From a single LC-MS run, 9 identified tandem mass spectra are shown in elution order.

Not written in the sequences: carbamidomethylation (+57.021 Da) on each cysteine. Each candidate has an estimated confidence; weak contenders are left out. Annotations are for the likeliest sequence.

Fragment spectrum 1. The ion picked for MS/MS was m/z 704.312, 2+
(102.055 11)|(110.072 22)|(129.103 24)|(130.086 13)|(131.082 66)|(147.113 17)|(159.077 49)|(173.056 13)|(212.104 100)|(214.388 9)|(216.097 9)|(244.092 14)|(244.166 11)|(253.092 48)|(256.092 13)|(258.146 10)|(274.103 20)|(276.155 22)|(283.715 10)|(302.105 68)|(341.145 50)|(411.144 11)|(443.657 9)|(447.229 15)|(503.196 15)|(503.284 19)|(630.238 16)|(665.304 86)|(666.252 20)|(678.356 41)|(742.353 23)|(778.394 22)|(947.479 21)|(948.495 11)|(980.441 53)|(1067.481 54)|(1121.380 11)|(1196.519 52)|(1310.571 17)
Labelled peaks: 212.104 (b2+), 665.304 (y6+), 1067.481 (y10+), 980.441 (y9+), 1196.519 (y11+), 341.145 (b3+), 778.394 (y7+), 1310.571 (y12+), 630.238 (b6+), 447.229 (y4+), 244.092 (internal-NE), 102.055 (E immonium), 411.144 (b4-NH3+), 216.097 (internal-NE-CO)
Peptide: PNESSDISMANSR, confident, 99%
Matched intensity: 47% | Specificity: one end was not made by the enzyme | Order not shown by the fragments: S5-D6, S8-M9, A10-R13

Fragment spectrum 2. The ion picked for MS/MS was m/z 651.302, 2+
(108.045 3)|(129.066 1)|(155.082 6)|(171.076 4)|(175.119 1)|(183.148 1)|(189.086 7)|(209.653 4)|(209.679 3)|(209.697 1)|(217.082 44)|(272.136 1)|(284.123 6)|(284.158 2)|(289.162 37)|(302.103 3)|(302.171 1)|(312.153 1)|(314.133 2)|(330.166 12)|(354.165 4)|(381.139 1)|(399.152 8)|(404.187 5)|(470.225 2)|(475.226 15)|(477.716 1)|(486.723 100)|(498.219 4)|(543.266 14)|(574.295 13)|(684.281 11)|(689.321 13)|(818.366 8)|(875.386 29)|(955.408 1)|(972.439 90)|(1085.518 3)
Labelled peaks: 486.723 (y9++), 972.439 (y9+), 217.082 (b2+), 289.162 (y2+), 875.386 (y8+), 475.226 (y4+), 543.266 (y10++), 574.295 (y5+), 689.321 (y6+), 330.166 (b3+), 399.152 (internal-PGED), 818.366 (y7+), 189.086 (a2+), 284.123 (internal-PGE), 155.082 (internal-PG), 404.187 (y3+), 498.219 (internal-PGEDV), 1085.518 (y10+), 477.716 (y9-H2O++), 955.408 (y9-NH3+), 175.119 (y1+), 302.171 (a3+), 312.153 (b3-H2O+), 272.136 (y2-NH3+)
Peptide: TDLPGEDVADNR, confident, 99%
Matched intensity: 91% | Species: Arabidopsis thaliana | Specificity: one end was not made by the enzyme | Order not shown by the fragments: T1-D2

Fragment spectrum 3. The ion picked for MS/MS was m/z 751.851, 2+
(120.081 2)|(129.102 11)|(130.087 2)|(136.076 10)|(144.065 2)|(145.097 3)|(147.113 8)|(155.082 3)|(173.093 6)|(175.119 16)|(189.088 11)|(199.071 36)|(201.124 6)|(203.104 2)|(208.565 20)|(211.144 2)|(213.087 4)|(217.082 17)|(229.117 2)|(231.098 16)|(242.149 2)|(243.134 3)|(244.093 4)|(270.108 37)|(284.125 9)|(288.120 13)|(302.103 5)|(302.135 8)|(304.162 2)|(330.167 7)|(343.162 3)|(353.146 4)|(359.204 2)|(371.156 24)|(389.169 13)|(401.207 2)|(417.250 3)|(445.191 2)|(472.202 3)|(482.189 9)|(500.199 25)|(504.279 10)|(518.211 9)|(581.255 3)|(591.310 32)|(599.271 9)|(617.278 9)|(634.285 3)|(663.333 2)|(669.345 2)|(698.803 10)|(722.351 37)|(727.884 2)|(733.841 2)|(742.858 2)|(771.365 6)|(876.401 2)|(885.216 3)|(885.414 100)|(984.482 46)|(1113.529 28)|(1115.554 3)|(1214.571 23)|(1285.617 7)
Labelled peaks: 885.414 (y7+), 984.482 (y8+), 722.351 (y6+), 270.108 (b3-H2O+), 199.071 (b2-H2O+), 591.310 (y5+), 1113.529 (y9+), 500.199 (b5-H2O+), 371.156 (b4-H2O+), 1214.571 (y10+), 217.082 (b2+), 175.119 (y1+), 231.098 (internal-TE), 288.120 (b3+), 389.169 (b4+), 189.088 (a2+), 504.279 (y4+), 136.076 (Y immonium), 284.125 (internal-ATE-H2O), 599.271 (b6-H2O+), 617.278 (b6+), 518.211 (b5+), 302.135 (internal-ATE), 330.167 (internal-TEV), 1285.617 (y11+), 173.093 (internal-TA), 201.124 (internal-SL), 213.087 (internal-TE-H2O), 417.250 (y3+), 145.097 (internal-TA-CO), 155.082 (internal-TA-H2O), 243.134 (internal-LE), 229.117 (internal-EV), 304.162 (y2+), 203.104 (internal-TE-CO)
Peptide: DTATEVYMSSLER as its M+1 isotope, confident, 99%
Matched intensity: 82% | Order not shown by the fragments: D1-T2

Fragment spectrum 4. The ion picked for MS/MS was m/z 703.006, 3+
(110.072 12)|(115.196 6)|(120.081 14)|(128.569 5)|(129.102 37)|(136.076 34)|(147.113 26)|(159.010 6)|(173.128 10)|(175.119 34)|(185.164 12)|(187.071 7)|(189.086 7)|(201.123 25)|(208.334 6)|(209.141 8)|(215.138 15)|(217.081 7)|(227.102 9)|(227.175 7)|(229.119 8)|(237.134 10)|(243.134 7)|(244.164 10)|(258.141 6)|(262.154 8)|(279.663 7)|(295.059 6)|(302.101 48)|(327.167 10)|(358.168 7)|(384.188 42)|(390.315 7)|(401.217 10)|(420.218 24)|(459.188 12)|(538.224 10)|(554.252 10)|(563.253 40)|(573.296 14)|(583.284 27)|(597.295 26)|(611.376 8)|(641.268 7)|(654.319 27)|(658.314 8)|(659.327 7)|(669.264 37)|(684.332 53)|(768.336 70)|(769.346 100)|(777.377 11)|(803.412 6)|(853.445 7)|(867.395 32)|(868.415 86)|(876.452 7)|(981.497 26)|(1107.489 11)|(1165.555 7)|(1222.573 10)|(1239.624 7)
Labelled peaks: 769.346 (y7+), 868.415 (y8+), 768.336 (b7+), 563.253 (b11++), 669.264 (b6+), 136.076 (Y immonium), 175.119 (y1+), 867.395 (b8+), 654.319 (y6+), 583.284 (y5+), 981.497 (y9+), 201.123 (internal-SL), 420.218 (y4+), 110.072 (H immonium), 1107.489 (b11-H2O+), 538.224 (b5+), 237.134 (b2+), 173.128 (internal-SL-CO), 1222.573 (y12-NH3+), 554.252 (b11-H2O++), 209.141 (a2+), 262.154 (y2+), 641.268 (a6+), 187.071 (internal-GE), 1165.555 (y11-NH3+)
Peptide: HVDGEMVVGNSLVDAYASSR as its M+1 isotope, confident, 99%
Matched intensity: 58% | Order not shown by the fragments: H1-V2, D3-E5, G9-S11, A17-S18

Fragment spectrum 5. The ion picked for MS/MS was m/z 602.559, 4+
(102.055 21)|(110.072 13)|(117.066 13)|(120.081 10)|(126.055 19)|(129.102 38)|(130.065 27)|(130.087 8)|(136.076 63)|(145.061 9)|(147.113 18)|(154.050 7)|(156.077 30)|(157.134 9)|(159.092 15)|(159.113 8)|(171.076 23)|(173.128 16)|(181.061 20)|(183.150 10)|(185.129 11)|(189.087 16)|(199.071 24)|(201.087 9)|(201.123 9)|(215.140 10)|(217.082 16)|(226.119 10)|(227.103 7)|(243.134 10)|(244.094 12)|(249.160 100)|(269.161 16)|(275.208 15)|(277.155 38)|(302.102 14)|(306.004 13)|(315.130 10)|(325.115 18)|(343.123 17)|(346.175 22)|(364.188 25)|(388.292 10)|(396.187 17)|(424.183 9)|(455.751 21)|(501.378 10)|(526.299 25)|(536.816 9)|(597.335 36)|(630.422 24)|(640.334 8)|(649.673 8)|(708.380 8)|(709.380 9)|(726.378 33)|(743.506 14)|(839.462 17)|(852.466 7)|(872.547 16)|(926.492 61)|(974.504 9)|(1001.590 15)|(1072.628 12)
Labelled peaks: 129.102 (y1-H2O+), 630.422 (y5+), 199.071 (b2-H2O+), 102.055 (a1+), 147.113 (y1+), 343.123 (b4-H2O+), 872.547 (y7+), 217.082 (b2+), 189.087 (a2+), 1001.590 (y8+), 275.208 (y2+), 159.092 (W immonium), 743.506 (y6+), 1072.628 (y9+), 501.378 (y4+), 388.292 (y3+), 536.816 (y9++), 649.673 (y16+++), 130.087 (y1-NH3+), 852.466 (y14++)
Peptide: ESGSVNETKDWTAEEIEILKK as its M+1 isotope, probable, 90%; else ESGSVN(deam)ETKDWTAEEIEILKK, unlikely, 10%
Matched intensity: 27% | Order not shown by the fragments: E1-S2, G3-V5, N6-E7, T8-T12

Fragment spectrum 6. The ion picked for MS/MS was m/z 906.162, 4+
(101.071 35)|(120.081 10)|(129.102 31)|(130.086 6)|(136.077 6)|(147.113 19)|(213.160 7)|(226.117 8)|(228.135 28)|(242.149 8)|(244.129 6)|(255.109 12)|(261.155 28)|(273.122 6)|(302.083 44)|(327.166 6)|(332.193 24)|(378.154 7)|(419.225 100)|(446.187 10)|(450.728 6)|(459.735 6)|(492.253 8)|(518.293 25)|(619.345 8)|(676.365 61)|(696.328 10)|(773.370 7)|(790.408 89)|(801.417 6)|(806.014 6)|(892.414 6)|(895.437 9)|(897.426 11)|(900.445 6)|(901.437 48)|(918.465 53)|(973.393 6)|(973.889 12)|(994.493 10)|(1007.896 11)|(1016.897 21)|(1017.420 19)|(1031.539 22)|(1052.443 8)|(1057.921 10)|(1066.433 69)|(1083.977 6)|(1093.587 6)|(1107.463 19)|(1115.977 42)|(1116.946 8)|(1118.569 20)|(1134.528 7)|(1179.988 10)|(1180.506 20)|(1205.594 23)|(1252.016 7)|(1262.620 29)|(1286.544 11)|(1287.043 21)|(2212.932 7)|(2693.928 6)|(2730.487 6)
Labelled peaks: 419.225 (y4+), 790.408 (y8+), 1066.433 (b17++), 676.365 (y7+), 918.465 (y9+), 901.437 (y9-NH3+), 1115.977 (b18++), 101.071 (Q immonium), 129.102 (y1-H2O+), 1262.620 (y13+), 228.135 (internal-VQ), 261.155 (y2+), 518.293 (y5+), 332.193 (y3+), 1205.594 (y12+), 1031.539 (y10+), 1016.897 (b16++), 1287.043 (b22-NH3++), 1118.569 (y11+), 1107.463 (b18-NH3++), 147.113 (y1+), 255.109 (internal-QGS-H2O), 973.889 (b15++ isotope), 1286.544 (b22-H2O++), 1007.896 (b16-H2O++), 446.187 (b4+), 1057.921 (b17-NH3++), 120.081 (F immonium), 1179.988 (b19++), 619.345 (y6+), 242.149 (internal-LQ), 1252.016 (b21++), 773.370 (y8-NH3+), 2212.932 (b18-H2O+), 130.086 (y1-NH3+), 450.728 (y9-H2O++), 900.445 (y9-H2O+), 973.393 (b15++), 244.129 (y2-NH3+), 459.735 (y9++), 806.014 (b20+++), 273.122 (internal-QGS)
Peptide: DSKDFCESFEEWRNDSVVQGSSLQNGTVSANK as its M+1 isotope, confident, 98%
Matched intensity: 81% | Order not shown by the fragments: D1-D4, F5-D15

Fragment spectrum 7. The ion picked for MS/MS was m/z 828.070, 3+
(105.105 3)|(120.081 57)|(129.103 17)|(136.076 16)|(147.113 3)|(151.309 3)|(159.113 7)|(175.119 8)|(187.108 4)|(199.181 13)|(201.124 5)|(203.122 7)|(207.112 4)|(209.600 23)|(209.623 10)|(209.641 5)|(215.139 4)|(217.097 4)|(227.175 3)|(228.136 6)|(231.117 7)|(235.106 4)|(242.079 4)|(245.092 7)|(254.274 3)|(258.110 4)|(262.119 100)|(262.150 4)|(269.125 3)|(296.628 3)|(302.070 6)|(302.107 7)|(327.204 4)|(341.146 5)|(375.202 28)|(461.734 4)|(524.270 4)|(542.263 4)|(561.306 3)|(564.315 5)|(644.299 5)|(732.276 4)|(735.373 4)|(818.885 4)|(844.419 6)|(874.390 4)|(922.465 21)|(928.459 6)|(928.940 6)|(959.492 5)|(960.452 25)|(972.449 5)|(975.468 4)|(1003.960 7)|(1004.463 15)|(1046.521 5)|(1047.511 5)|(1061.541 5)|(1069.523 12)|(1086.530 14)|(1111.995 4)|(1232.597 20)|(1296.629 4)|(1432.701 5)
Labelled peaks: 262.119 (b2+), 120.081 (F immonium), 375.202 (b3+), 960.452 (y16++), 922.465 (y7+), 1232.597 (y9+), 136.076 (Y immonium), 1004.463 (y17++ isotope), 1069.523 (y8+), 175.119 (y1+), 159.113 (internal-VS-CO), 1003.960 (y17++), 245.092 (b2-NH3+), 228.136 (internal-NI), 341.146 (internal-PGAD), 1432.701 (y11+), 201.124 (internal-SI), 187.108 (internal-VS), 461.734 (y7++), 327.204 (internal-NIV), 874.390 (y14-H2O++), 561.306 (b5+)
Peptide: FNIVSPGADM(ox)SIYFPYTEEKR as its M+2 isotope, probable, 85%; else FNIVSP(ox)GADMSIYFPYTEEKR as its M+2 isotope, unlikely, 5%
Matched intensity: 60% | Order not shown by the fragments: F1-N2, P6-M10, S11-I12, P15-K20

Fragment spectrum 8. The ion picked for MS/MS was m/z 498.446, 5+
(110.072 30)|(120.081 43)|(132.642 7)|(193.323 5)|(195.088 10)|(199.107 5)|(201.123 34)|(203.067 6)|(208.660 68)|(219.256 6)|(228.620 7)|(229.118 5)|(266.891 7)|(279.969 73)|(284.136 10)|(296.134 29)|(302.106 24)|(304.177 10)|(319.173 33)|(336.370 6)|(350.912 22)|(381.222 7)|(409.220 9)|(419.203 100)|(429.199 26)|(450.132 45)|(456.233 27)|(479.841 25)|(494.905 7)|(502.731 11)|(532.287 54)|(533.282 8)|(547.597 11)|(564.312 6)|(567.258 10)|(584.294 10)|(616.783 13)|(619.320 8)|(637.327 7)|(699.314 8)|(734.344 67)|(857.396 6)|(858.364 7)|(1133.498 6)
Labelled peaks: 419.203 (b3+), 734.344 (b6+), 532.287 (b4+), 120.081 (F immonium), 201.123 (internal-LS), 319.173 (y3+), 110.072 (H immonium), 296.134 (internal-TGH), 456.233 (y4+), 429.199 (y8++), 616.783 (y11++), 502.731 (y9++), 547.597 (y15+++), 304.177 (b2+), 567.258 (y10++), 284.136 (y5-NH3++), 195.088 (internal-GH), 584.294 (y5+), 409.220 (internal-ITGH), 699.314 (y6+), 619.320 (b5+), 494.905 (y13+++), 228.620 (y4++), 857.396 (y8+), 1133.498 (y10+), 203.067 (internal-SD), 229.118 (internal-DL)
Peptide: RFDLSDITGHIVEFSADQHGSR as its M+1 isotope, confident, 99%
Matched intensity: 64% | Order not shown by the fragments: R1-F2, T8-G9, H10-I11, S15-A16, G20-R22

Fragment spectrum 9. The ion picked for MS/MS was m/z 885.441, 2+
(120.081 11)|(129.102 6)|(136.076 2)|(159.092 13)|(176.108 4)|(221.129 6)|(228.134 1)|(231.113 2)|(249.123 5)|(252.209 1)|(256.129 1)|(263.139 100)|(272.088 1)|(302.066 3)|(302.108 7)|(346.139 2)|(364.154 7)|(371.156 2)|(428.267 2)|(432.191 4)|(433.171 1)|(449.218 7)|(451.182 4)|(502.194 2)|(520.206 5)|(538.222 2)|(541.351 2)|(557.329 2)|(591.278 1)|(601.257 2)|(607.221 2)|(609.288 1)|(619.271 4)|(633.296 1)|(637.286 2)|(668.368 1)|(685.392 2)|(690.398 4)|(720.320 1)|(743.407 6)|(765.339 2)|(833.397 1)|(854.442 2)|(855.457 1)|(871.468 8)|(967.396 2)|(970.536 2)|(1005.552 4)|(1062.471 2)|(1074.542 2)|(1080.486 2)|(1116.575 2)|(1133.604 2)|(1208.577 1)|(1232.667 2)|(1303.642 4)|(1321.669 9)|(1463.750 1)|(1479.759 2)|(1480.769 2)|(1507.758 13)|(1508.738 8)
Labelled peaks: 263.139 (y2+), 159.092 (W immonium), 1507.758 (b13+), 120.081 (F immonium), 1321.669 (b12+), 449.218 (y3+), 364.154 (b3+), 221.129 (a2+), 249.123 (b2+), 520.206 (b5-H2O+), 690.398 (y5+), 1005.552 (y8+), 619.271 (b6-H2O+), 1303.642 (b12-H2O+), 451.182 (b4+), 1133.604 (y9+), 1116.575 (y9-NH3+), 346.139 (b3-H2O+), 1232.667 (y10+), 428.267 (internal-KLW), 231.113 (b2-H2O+), 765.339 (b7+), 1062.471 (b10-H2O+), 967.396 (b9+), 1080.486 (b10+), 541.351 (internal-IKLW), 637.286 (b6+), 538.222 (b5+), 609.288 (a6+), 1208.577 (b11+), 228.134 (internal-VQ), 433.171 (b4-H2O+)
Peptide: FTDSSVQSDIKLWPF, confident, 99%
Matched intensity: 74% | Species: Arabidopsis thaliana | Specificity: one end was not made by the enzyme | Order not shown by the fragments: F1-T2, S8-D9, P14-F15

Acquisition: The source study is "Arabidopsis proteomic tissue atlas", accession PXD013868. Biological source: Arabidopsis thaliana. Experimental condition: strain: Columbia-0; genotype: wild type. Proteins were subjected to digestion with trypsin. The peptide ions were fragmented by HCD; the mass spectrometer was Q Exactive HF.